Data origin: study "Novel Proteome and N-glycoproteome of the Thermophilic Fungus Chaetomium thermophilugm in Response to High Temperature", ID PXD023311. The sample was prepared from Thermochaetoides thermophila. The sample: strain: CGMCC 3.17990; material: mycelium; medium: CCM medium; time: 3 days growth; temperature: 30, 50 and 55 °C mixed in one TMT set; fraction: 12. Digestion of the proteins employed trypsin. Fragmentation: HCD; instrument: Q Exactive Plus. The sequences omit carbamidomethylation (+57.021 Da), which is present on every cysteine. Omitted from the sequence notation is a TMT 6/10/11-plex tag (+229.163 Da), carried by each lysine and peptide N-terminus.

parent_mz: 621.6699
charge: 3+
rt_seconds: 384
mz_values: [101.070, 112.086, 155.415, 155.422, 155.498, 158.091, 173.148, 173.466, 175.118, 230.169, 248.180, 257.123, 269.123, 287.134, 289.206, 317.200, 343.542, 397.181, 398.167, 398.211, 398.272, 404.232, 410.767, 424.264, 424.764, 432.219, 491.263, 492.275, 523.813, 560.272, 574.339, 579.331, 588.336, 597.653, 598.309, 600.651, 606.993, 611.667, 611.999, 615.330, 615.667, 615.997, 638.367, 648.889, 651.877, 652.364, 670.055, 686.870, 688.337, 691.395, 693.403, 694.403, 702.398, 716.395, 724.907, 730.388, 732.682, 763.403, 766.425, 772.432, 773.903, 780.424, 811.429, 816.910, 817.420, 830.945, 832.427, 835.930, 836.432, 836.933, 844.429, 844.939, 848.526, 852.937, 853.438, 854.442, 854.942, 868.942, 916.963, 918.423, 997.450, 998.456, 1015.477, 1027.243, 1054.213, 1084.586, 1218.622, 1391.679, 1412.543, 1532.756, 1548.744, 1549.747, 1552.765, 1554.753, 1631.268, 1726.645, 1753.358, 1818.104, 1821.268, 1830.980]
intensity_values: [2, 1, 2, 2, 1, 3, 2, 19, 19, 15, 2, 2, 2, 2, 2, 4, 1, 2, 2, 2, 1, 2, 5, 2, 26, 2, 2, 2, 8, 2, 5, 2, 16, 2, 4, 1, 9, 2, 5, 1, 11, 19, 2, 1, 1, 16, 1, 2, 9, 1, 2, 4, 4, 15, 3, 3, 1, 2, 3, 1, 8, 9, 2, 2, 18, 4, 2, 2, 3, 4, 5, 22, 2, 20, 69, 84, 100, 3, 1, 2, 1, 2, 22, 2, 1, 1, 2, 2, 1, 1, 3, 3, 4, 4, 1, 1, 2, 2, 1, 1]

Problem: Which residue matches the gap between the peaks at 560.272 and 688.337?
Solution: The residue matching the gap of 128.065 is glutamine (Q), residue mass 128.059.

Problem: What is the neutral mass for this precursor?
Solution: A neutral mass of 1861.988 Da follows from (m/z − 1.00728) × 3.

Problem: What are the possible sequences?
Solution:
1. SSSKPTEQQQER, high

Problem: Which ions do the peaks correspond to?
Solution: immonium Q (101.07) | immonium R-NH3 (112.09) | y1-NH3 (158.09) | y1 (175.12) | intact tag (230.17) | y2-NH3 (287.13) | a1 (289.21) | b1 (317.20) | b2 (404.23) | b4++ (424.76) | y3 (432.22) | b3 (491.26) | b6++ (523.81) | y4 (560.27) | b7-H2O++ (579.33) | b7++ (588.34) | p-H2O+++ (615.67) | p-NH3+++ (616.00) | b8++ (652.36) | y9++ (686.87) | y5 (688.34) | b9++ (716.40) | y10++ (730.39) | y11++ (773.90) | b10++ (780.42) | b11-H2O++ (835.93) | b11-NH3++ (836.43) | b11-NH3++ iso1 (836.93) | b11++ (844.94) | b4 (848.53) | y7 (918.42) | y8-NH3 (998.46) | y8 (1015.48)

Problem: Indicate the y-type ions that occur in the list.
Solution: y1, y3, y4, y5, y7, y8, y9, y10 and y11.

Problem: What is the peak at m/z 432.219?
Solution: That's y3 at m/z 432.219, in other words the last 3 residues (QER), charge 1+.

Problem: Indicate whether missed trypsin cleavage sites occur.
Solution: There are none.

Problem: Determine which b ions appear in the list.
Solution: b1, b2, b3, b4, b6, b7, b8, b9, b10 and b11.